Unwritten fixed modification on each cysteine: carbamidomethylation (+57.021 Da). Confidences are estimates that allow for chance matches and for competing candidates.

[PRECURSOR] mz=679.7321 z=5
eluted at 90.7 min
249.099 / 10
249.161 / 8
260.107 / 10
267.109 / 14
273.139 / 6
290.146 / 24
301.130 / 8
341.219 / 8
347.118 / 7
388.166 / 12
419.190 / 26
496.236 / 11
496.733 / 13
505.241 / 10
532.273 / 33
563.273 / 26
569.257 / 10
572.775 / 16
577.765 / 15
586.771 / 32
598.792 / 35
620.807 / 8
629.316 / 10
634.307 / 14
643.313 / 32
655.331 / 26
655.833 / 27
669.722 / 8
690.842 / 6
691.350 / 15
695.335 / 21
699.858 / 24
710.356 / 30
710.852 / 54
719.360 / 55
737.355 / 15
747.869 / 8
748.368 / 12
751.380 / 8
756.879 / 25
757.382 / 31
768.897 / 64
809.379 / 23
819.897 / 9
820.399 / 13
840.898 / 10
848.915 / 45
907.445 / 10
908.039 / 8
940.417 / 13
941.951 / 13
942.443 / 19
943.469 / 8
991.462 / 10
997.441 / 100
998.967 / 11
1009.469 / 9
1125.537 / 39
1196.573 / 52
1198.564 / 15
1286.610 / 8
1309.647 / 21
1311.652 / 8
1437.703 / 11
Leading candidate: EHKDNIGSQYLLNWCVQIAKGMNYLEDR
Certainty: confident, 99%
PTMs: only the fixed ones | Precursor mass error: +0.2 ppm | Intensity explained: 86% | From protein: Epidermal growth factor receptor (EGFR, P00533)
Marked peaks: 249.099 b2-H2O | 260.107 internal-CV | 267.109 b2 | 290.146 y2 | 301.130 internal-NW | 341.219 internal-LLN | 347.118 internal-WC | 388.166 internal-CVQ | 419.190 y3 | 496.236 b9-H2O++ | 496.733 b9-H2O++ iso1 | 505.241 b9++ | 532.273 y4 | 563.273 y9++ | 577.765 b10-H2O++ | 586.771 b10++ | 598.792 y10++ | 634.307 b11-H2O++ | 643.313 b11++ | 655.331 y11++ | 655.833 y11++ iso1 | 690.842 b12-H2O++ | 691.350 b12-NH3++ | 695.335 y5 | 699.858 b12++ | 710.356 y12-H2O++ | 710.852 y12-NH3++ | 719.360 y12++ | 737.355 b6 | 747.869 b13-H2O++ | 748.368 b13-NH3++ | 756.879 b13++ | 757.382 b19+++ | 768.897 y13++ | 809.379 y6 | 848.915 y14++ | 940.417 y7 | 941.951 y15++ | 991.462 b9-H2O | 997.441 y8 | 998.967 y16++ | 1009.469 b9 | 1125.537 y9 | 1196.573 y10 | 1309.647 y11 | 1437.703 y12

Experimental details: The sample comes from Homo sapiens. Sample conditions: material: cells; genotype: wild type EGFR; treatment: EGF; extract: EGFR immunoprecipitate; method: AP-MS, Q Exactive. Proteolytic enzyme: trypsin. Fragmentation used: HCD.